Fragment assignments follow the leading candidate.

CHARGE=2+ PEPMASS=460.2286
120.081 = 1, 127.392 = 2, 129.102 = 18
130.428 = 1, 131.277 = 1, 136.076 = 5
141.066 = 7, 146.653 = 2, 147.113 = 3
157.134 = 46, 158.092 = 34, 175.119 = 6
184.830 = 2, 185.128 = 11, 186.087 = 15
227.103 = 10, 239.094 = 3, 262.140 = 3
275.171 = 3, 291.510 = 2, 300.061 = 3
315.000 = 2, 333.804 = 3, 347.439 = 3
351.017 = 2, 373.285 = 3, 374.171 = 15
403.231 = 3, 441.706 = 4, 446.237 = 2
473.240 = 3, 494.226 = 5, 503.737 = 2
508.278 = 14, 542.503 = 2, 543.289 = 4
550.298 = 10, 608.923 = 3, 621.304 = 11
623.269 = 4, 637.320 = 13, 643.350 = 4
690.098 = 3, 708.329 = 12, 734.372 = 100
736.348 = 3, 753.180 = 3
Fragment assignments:
120.08  Imm-F
129.10  y1-H2O
147.11  y1
158.09  a2
186.09  b2
227.10  int(PE)
262.14  y2
374.17  int(PEF)
473.24  int(PEFV)
508.28  y4
637.32  y5
734.37  y6
Sequence: NAPEFVDK [95%]
PTMs: none
Chemical formula: C41H62N10O14
Calculated mass: 918.4447 Da
Intensity explained: 56%
Cleavages seen: 5 of 7
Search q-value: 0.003
Measured neutral mass: 918.443 Da
Order not shown by the fragments: N1-A2, F5-V6

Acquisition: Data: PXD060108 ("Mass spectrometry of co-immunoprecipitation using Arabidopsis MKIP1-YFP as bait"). The sample derives from Arabidopsis thaliana. The peptides result from digestion with trypsin. Data were collected on Q Exactive. Fragment m/z values are singly charged equivalents where a charge could be assigned, and as recorded otherwise.